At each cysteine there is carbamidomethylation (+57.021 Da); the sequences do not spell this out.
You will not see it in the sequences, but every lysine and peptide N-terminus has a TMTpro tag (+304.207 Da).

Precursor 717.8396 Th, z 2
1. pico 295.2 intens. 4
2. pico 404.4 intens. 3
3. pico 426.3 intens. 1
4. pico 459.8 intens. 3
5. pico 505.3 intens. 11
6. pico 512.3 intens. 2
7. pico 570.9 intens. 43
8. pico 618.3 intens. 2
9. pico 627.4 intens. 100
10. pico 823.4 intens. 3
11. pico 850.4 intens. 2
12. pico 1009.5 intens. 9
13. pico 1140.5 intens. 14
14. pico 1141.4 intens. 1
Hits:
#1 VDSGCWMLY [high, 90%]
Modified residues: only the fixed ones
Bond coverage: 4 of 8
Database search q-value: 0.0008
Ion assignments: 295.2: y2; 404.4: b1; 426.3: y3; 823.4: b5; 1009.5: b6; 1140.5: b7; 1141.4: b7 isotope

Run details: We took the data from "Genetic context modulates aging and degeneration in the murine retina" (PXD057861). Sample origin: Mus musculus. The sample: material: retina; mixed conditions: nine mouse strains at 4, 12 and 18 months, both sexes, plus pooled carrier channel. Proteolysis: trypsin. Note that the data were acquired on Orbitrap Eclipse with CID fragmentation. Fragments were measured at unit resolution, so match them within 0.5 m/z.